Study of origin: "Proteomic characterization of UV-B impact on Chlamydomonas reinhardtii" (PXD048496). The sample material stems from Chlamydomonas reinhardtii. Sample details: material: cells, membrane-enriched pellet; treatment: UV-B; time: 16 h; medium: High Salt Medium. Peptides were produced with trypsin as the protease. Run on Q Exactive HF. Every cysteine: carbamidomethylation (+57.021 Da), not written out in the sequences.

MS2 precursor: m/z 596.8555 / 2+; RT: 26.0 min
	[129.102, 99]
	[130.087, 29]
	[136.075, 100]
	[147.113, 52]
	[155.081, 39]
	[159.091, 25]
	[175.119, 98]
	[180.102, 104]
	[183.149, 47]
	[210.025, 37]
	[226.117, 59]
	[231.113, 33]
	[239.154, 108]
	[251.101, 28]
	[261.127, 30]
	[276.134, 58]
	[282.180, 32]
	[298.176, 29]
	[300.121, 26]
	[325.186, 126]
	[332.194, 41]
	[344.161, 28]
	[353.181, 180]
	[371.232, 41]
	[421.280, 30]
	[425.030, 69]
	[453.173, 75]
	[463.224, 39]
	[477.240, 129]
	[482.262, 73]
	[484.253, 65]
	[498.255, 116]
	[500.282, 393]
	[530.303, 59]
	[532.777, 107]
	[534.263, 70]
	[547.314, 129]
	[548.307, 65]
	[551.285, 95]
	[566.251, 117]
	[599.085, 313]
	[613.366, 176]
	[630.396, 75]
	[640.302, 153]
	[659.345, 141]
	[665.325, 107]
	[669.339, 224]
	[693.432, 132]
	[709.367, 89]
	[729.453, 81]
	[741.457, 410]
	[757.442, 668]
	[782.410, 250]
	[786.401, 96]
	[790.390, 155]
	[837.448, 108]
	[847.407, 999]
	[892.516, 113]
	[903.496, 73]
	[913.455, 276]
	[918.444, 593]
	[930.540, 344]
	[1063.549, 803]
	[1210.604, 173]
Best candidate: [Gln->pyro-Glu]-QAGLVKLPAGQK (confidence 99%)
Elemental formula: C54H93N15O15; Calculated monoisotopic mass: 1191.6976 Da; Error: -0.9 ppm; Matched intensity: 18%; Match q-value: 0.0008
What each peak is:
  147.113 y1
  332.194 y3
  500.282 y5
  613.366 y6
  741.457 y7
  371.232 y7^2
  353.181 b4
  693.432 b7
  129.102 y1-H2O
  130.087 y1-NH3
  155.081 a2
  325.186 a4